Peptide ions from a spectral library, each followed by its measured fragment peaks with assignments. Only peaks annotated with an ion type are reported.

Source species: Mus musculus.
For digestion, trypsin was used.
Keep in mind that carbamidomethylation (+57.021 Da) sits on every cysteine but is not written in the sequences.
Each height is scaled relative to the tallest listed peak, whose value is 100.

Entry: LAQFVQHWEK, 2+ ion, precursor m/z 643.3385
101.071	55	immonium Q
102.055	6	immonium E
110.071	100	immonium H
120.081	22	immonium F
129.102	61	y1-18
130.086	24	y1-17
147.113	39	y1
157.133	33	a2
159.091	9	immonium W
185.128	30	b2
258.143	7	y2-18
313.188	26	b3
460.252	6	b4
462.230	22	y3
542.273	10	y8-18^2+
542.768	48	y8-17^2+
586.795	8	y9^2+
599.292	26	y4
709.335	9	y5-18
710.330	17	y5-17
826.419	30	y6
973.488	29	y7
1084.516	12	y8-17
1172.581	9	y9
Confidence: 99%

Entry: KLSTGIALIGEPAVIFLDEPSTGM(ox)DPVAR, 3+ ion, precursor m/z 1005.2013
102.055	5	immonium E
120.081	31	immonium F
141.102	6	internal PA-28
157.097	3	internal PS-28
169.097	18	internal PA
175.119	17	y1
185.092	4	internal PS
185.165	4	internal VI-28
201.124	6	internal LS
213.159	3	internal VI
229.116	6	internal LD
233.165	14	internal IF-28
245.076	7	internal DE
246.155	10	y2
261.159	14	internal IF
268.165	19	internal PAV
284.124	6	internal GEP
300.156	4	internal IGE
355.161	5	internal GEPA
358.163	6	internal LDE
376.187	13	internal FLD
381.249	7	internal PAVI
442.277	72	y4
489.271	4	internal IFLD
505.228	5	internal FLDE
523.750	38	y10^2+
528.317	6	internal PAVIF
542.322	4	b11^2+
557.304	9	y5
590.849	7	b12^2+
600.375	9	b6
605.220	6	internal PSTGM(ox)D
626.370	14	b13^2+
671.414	9	b7
675.901	15	b14^2+
697.360	7	y7-64
704.338	5	y6
761.359	16	y7
784.493	19	b8
862.406	10	y8
897.578	27	b9
949.438	10	y9
954.595	5	b10
982.493	46	y10-64
1028.494	3	y10-18
1046.492	100	y10
1083.642	43	b11
1111.533	8	y11-64
1157.515	5	y11-18
1175.538	17	y11
1226.565	16	y12-64
1251.733	19	b13
1272.565	4	y12-18
1290.559	33	y12
1339.651	7	y13-64
1350.800	28	b14
1403.636	11	y13
1463.883	17	b15
1486.721	5	y14-64
1550.710	11	y14
1610.934	4	b16
1663.789	4	y15
Confidence: 99%

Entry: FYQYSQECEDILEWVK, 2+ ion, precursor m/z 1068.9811
101.071	75	immonium Q
120.081	55	immonium F
129.102	24	y1-18
130.086	11	y1-17
136.076	66	immonium Y
147.113	29	y1
159.091	23	immonium W
215.139	5	internal LE-28
216.098	11	internal SQ
243.133	5	internal LE
246.181	23	y2
258.108	5	internal QE
258.162	7	internal WV-28
264.134	24	internal YQ-28
283.144	100	a2
286.153	5	internal WV
290.082	7	internal EC
292.129	50	internal YQ
311.139	53	b2
316.128	5	internal EW
345.140	6	internal SQE
361.150	11	internal QYS-18
379.161	10	internal QYS
405.108	7	internal CED
432.260	48	y3
439.197	77	b3
455.193	4	internal YQY
518.191	5	internal CEDI
534.150	5	internal ECED
543.295	9	y4-18
561.303	39	y4
574.266	5	a4
602.264	12	b4
674.386	41	y5
689.295	5	b5
715.832	6	y11-18^2+
787.473	19	y6
799.336	4	b6-18
902.505	16	y7
904.911	16	y14-18^2+
946.395	7	b7
1031.542	14	y8
1173.558	5	y9-18
1191.570	45	y9
1320.614	34	y10
1430.668	5	y11-18
1431.648	14	y11-17
1448.671	15	y11
1517.690	5	y12-18
1535.704	50	y12
1698.768	33	y13
1809.800	4	y14-17
Confidence: 99%